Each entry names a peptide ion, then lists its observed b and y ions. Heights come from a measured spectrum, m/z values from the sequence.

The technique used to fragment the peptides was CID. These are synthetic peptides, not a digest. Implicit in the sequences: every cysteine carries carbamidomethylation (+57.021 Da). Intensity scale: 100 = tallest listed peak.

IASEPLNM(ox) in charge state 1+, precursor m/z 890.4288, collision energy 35
272.160; 1 b3
280.096; 4 y2
393.180; 1 y3
401.203; 1 b4
490.233; 100 y4
498.256; 1 b5
611.340; 7 b6
619.276; 5 y5
706.308; 9 y6
725.383; 15 b7
777.345; 1 y7

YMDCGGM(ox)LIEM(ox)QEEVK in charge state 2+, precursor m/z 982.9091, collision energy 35
295.111; 1 b2
375.224; 4 y3
410.138; 3 b3
504.266; 5 y4
570.169; 4 b4
627.190; 3 b5
632.325; 10 y5
641.307; 1 y10^2
669.818; 1 y11^2
684.212; 3 b6
698.328; 3 y12^2
778.344; 17 y13^2
779.360; 30 y6
831.247; 7 b7
835.857; 31 y14^2
901.377; 4 y15^2
908.403; 100 y7
944.331; 14 b8
1021.487; 31 y8
1057.415; 38 b9
1134.571; 21 y9
1186.458; 13 b10
1281.606; 6 y10
1333.493; 5 b11
1338.628; 6 y11
1395.649; 12 y12
1461.552; 4 b12
1555.680; 3 y13
1590.594; 7 b13
1670.707; 4 y14
1719.637; 5 b14
1801.748; 1 y15
1818.705; 8 b15

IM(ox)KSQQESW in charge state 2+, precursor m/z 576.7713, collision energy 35
205.097; 37 y1
261.127; 33 b2
292.129; 64 y2
366.689; 3 b6^2
389.222; 18 b3
421.172; 11 y3
431.210; 9 b7^2
446.712; 1 y7^2
474.726; 77 b8^2
476.254; 15 b4
520.229; 18 y8^2
549.230; 25 y4
604.312; 23 b5
677.289; 9 y5
732.371; 39 b6
764.321; 27 y6
861.413; 67 b7
892.416; 100 y7
948.445; 47 b8
1039.451; 15 y8